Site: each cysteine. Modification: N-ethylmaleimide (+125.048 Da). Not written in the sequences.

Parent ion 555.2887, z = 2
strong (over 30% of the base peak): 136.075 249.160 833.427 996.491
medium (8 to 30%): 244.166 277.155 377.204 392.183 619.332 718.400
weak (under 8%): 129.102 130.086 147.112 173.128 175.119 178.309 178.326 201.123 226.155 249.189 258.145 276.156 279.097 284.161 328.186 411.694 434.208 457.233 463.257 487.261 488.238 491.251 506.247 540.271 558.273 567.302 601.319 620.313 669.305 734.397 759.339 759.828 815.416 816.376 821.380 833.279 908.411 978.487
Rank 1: LYDVIETEK
Confidence: 99%
Competing matches: -
PTMs: none
Molecular formula: C50H80N10O18
Monoisotopic mass: 1108.5652 Da
Matched intensity: 88%
Backbone bonds with an ion: 8 of 8
Observed mass: 1108.563 Da
Order taken from the database: none
Peak assignments: y1-H2O at 129.102, y1-NH3 at 130.086, immonium Y at 136.075, y1 at 147.112, a2 at 249.160, y2-H2O at 258.145, y2 at 276.156, b2 at 277.155, int(YD) at 279.097, int(DVI) at 328.186, y3 at 377.204, b3 at 392.183, int(DVIE) at 457.233, a4 at 463.257, y4-H2O at 488.238, b4 at 491.251, y4 at 506.247, y5-H2O at 601.319, y5 at 619.332, y6 at 718.400, y7-H2O at 815.416, y7 at 833.427, y8-H2O at 978.487, y8 at 996.491

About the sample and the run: The study's record names Yarrowia lipolytica and Rhodotorula toruloides. Digestion was done with trypsin. Fragmented using HCD.